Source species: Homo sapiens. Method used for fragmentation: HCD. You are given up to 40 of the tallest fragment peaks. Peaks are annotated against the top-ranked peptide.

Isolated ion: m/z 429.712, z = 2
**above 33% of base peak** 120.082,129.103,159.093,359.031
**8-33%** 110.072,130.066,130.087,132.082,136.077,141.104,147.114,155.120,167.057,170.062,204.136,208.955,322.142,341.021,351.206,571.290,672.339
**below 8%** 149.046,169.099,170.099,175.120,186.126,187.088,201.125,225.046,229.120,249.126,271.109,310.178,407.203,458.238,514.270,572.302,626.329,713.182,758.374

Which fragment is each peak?
120.082 immonium F, 129.103 y1-H2O, 130.087 y1-NH3, 136.077 immonium Y, 147.114 y1, 159.093 immonium W, 186.126 y2-H2O, 204.136 y2, 249.126 y4-NH3^2, 322.142 int(TGY), 351.206 y3, 514.270 y4, 571.290 y5, 672.339 y6

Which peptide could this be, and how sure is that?
WTGYFGK
Probability: 99%
Competing matches: nothing close

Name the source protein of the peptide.
WD repeat domain phosphoinositide-interacting protein 2 (WIPI2, Q9Y4P8), residues 291 to 297.

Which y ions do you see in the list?
y1, y2, y3, y4, y5 and y6.